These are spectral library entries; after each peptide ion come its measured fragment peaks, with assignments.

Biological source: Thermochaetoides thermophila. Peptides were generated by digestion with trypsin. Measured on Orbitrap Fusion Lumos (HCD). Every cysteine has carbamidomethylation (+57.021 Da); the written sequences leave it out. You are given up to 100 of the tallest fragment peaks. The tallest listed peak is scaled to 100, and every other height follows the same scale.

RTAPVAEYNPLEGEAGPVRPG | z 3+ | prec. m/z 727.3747
183.149 23 internal-PL-CO
197.128 5 internal-PV
201.087 15 internal-AE
211.143 17 internal-PL
243.133 4 internal-LE
243.597 4
258.109 4 internal-GEA
258.145 5
263.160 5 b5(2+)
264.511 4
278.112 8 internal-YN
301.130 5
329.192 11 b3
340.185 13 internal-PLE
363.201 5 b7(2+)
397.209 5 internal-PVAE
407.156 6 internal-EYN
501.752 11 b9(2+)
521.954 4
525.314 27 b5
540.326 4
550.280 16 b10(2+)
568.357 5 a6
582.335 35 y6
589.811 7 y12(2+)
596.351 18 b6
598.309 8 b11-NH3(2+)
631.460 5
653.372 38 y7
654.310 10
697.395 5 a7
725.393 47 b7
766.394 7
782.412 11 y8
785.351 16
799.881 12
839.435 77 y9
849.411 6
884.417 16
888.456 22 b8
924.379 6
950.470 9 y10-H2O
968.478 46 y10
974.505 14 a9
977.959 10
1002.499 100 b9
1012.478 9
1013.553 5
1081.566 8 y11
1123.503 6
1141.515 12
1178.615 22 y12
1184.628 5
1212.641 7 b11
1223.510 6
1292.657 6 y13
1548.472 5
1622.602 5
Assignment confidence: 99%

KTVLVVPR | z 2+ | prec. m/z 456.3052
183.113 6 internal-TV-H2O
183.149 5
185.092 2
185.128 5
185.165 2 internal-VL-CO
186.124 2
189.069 4
195.113 2
197.164 1
200.140 2
201.123 8 internal-TV
211.107 2
211.624 1
212.139 8 b2-H2O
213.123 4 b2-NH3
213.159 3 internal-VL
218.150 6
229.361 1
230.149 8 b2
230.980 2
234.090 4
244.165 2
249.053 1
254.160 2 y2-H2O
255.145 11 y2-NH3
256.520 2
267.181 4
272.171 12 y2
285.192 4
293.196 4
294.181 2
305.105 2
306.159 5
308.154 2
308.711 2
311.208 2 b3-H2O
312.193 2 b3-NH3
312.228 3 internal-VLV
314.207 4 internal-TVL
329.219 4 b3
354.214 3 y3-NH3
364.240 2
365.426 2
371.240 13 y3
382.728 2
384.201 2
385.654 2
413.276 3 internal-TVLV
414.306 3 a4
421.185 2
422.190 2
430.230 2
438.295 2
442.300 3 b4
446.258 2
447.299 13 prec-H2O(2+)
447.792 6 prec-NH3(2+)
470.308 37 y4
486.285 4
514.280 5
516.074 2
541.371 2 b5
553.297 2
583.392 55 y5
590.950 2
599.372 2
627.367 3
640.440 2 b6
651.319 5
655.387 2
682.271 3
682.460 85 y6
726.423 4
739.483 2
765.498 11 y7-H2O
783.507 100 y7
793.492 11
798.387 3
Assignment confidence: 99%

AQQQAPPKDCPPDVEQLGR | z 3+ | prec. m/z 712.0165
183.076 13 b2-NH3
197.090 3
200.103 22 b2
226.154 6 internal-PK
239.113 5
240.098 8
257.124 14 internal-QQ
262.151 8
311.135 10 b3-NH3
323.207 12 internal-PPK
325.436 4
328.161 14 b3
347.651 4
353.446 4
368.156 5
438.235 8 internal-PPKD
456.218 6 b4
466.201 4
473.283 4 y4
493.197 4
505.767 29 y9(2+)
508.709 4
510.237 6
510.972 4
527.258 8 b5
553.292 3
554.538 4
598.264 12 internal-PPKDC
602.325 6 y5
620.978 4
639.648 6
669.350 7
676.661 4
682.330 5
690.336 5
701.394 14 y6
734.528 4
755.869 12 y13(2+)
804.395 100 y14(2+)
816.418 6 y7
839.912 20 y15(2+)
895.432 13 y16-NH3(2+)
907.394 5
913.472 44 y8
931.404 10
949.108 5
958.972 5 y17-H2O(2+)
959.461 16 y17-NH3(2+)
967.970 11 y17(2+)
1002.442 13
1010.525 35 y9
1012.766 6
1019.479 7
1059.433 6
1103.458 4
1124.512 6 b10
1170.556 18 y10
1285.587 11 y11
1510.736 7 y13
1511.732 9 y13 isotope
1608.789 5
1920.341 4
Assignment confidence: 99%

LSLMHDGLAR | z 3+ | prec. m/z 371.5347
181.108 2
183.113 2 b2-H2O
183.149 1
185.128 2 internal-LA
196.144 2
197.128 3
201.123 39 b2
210.147 2
217.137 9
224.085 2
229.129 10 y2-NH3
241.112 7 internal-MH-CO
242.150 2 internal-GLA
246.156 6 y2
252.080 6
253.093 18 internal-HD
266.843 1
268.978 6
269.107 25 internal-MH
285.009 52
286.139 5 internal-DGL
296.197 2 b3-H2O
299.061 2
303.020 5
310.114 2 internal-HDG
314.741 2
325.672 3 y6-H2O(2+)
334.677 97 y6(2+)
339.036 2
355.070 36
355.095 2
357.176 2 internal-DGLA
359.241 4 y3
382.190 2 internal-LMH
382.679 3
384.135 5 internal-MHD
395.203 2
399.236 2 y4-NH3
400.198 32 y7(2+)
405.189 2
416.261 88 y4
423.199 4 internal-HDGL
439.221 3
456.738 7 y8(2+)
491.251 2 y9-H2O(2+)
496.244 2
500.255 16 y9(2+)
513.278 3 y5-H2O
514.258 3 y5-NH3
531.288 100 y5
561.253 2
584.248 2
629.314 3
651.320 5 y6-NH3
668.347 81 y6
782.360 3 y7-NH3
799.387 52 y7
1010.541 2
1010.722 2
1108.440 2
Assignment confidence: 99%

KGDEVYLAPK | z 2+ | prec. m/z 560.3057
186.124 4 b2
199.108 2
199.180 12
214.118 3
219.149 2
226.119 2
226.155 21 y2-H2O
227.139 3 y2-NH3
227.176 3
228.097 2
230.113 2
234.145 3
244.165 100 y2
245.077 2 internal-DE
247.144 2
258.109 2
277.156 2 internal-YL
284.124 2 b3-NH3
301.151 7 b3
302.099 2 internal-GDE
303.214 5
315.203 20 y3
347.229 3
372.189 2
392.181 2 internal-EVY
401.168 3 internal-GDEV
402.199 2 a4
413.167 3 b4-NH3
427.238 2
427.740 4
428.288 5 y4
430.195 3 b4
452.243 3
459.239 6 y8-NH3(2+)
459.739 16
466.211 2
474.725 6
501.232 2
501.269 3 a5
511.252 2 b5-H2O
512.236 3 b5-NH3
519.791 2
529.262 9 b5
545.341 3
551.300 3 prec-H2O(2+)
551.792 29 prec-NH3(2+)
564.229 2
591.351 10 y5
598.822 3
600.300 4
602.347 2
628.341 5
635.265 2
646.341 6
647.340 6
653.847 2
654.338 6
658.424 2
662.853 3
664.329 4 a6
674.317 2 b6-H2O
675.300 5 b6-NH3
677.310 3
690.419 6 y6
692.326 13 b6
702.435 2
709.368 3
709.855 5
713.383 2
717.378 12
718.371 17
727.374 18
733.371 2
748.353 5
749.389 3
750.383 4
762.363 8
763.362 9
775.406 4
777.410 5 a7
783.914 9
788.387 3 b7-NH3
805.409 16 b7
819.460 5 y7
831.425 4
844.411 2
848.453 8 a8
858.439 5 b8-H2O
859.417 3 b8-NH3
873.473 4
876.446 58 b8
901.506 3
918.466 3
919.458 2
920.417 2
934.488 10 y8
948.443 7
960.504 3
991.508 50 y9
1038.563 2
Assignment confidence: 99%

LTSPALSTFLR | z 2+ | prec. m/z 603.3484
185.092 24 internal-SP
190.001 17
197.128 32 b2-H2O
244.166 19
274.308 20
286.621 18
398.973 23
452.766 93 y8(2+)
455.963 21
503.240 35
611.425 23
623.350 46 y5
736.432 59 y6
741.427 20
744.163 21
771.402 28
807.472 24 y7
859.184 23
904.524 100 y8
976.577 20
991.562 75 y9
1005.467 24
Assignment confidence: 99%